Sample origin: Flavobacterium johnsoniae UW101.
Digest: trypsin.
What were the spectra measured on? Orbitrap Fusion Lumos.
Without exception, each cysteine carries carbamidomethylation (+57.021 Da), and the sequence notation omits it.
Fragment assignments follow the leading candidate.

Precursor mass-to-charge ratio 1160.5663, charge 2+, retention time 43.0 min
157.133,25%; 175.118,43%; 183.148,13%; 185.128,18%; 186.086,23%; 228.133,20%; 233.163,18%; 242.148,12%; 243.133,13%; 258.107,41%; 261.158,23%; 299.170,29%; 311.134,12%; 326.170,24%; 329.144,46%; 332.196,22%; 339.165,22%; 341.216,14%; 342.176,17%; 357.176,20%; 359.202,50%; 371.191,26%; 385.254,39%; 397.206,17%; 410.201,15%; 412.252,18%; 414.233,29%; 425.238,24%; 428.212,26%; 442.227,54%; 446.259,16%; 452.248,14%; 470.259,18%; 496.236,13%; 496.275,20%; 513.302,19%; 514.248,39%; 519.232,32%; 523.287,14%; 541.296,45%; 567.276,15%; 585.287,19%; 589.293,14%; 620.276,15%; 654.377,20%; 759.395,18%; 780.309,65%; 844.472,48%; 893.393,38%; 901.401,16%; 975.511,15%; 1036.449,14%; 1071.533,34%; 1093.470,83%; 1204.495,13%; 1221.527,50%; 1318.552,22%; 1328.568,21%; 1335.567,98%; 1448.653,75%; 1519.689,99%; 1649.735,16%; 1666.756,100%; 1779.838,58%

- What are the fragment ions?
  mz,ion
175.118,y1 +R
359.202,y3 +PS
519.232,y4 +C
620.276,y5 +T
780.309,y6 +C
893.393,y7 +I
1036.449,y8 +E(me)
1093.470,y9 +G
1221.527,y10 +Q
1335.567,y11 +N
1448.653,y12 +L
1519.689,y13 +A
1666.756,y14 +F
1779.838,y15 +L
185.128,b2 +AI
371.191,b4 +EG
442.227,b5 +A
541.296,b6 +V
654.377,b7 +L
342.176,y3-NH3
1204.495,y10-NH3
1318.552,y11-NH3
1649.735,y14-NH3
523.287,b6-H2O
157.133,a2
414.233,a5
513.302,a6
186.086,int(QG)
228.133,int(LN)
233.163,int(LF-CO)
243.133,int(IE)
258.107,int(EGA)
261.158,int(LF)
299.170,int(ALN)
311.134,int(QGE(me)-H2O)
329.144,int(QGE(me))
332.196,int(LFA)
341.216,int(GAVL)
357.176,int(EGAV)

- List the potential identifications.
  AIEGAVLFALNQGE(me)ICTCPSR, 0.90

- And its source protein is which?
  Aldehyde dehydrogenase (Fjoh_2967, A5FFM7), residues 281 to 301.

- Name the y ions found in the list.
  y1, y3, y4, y5, y6, y7, y8, y9, y10, y11, y12, y13, y14 and y15.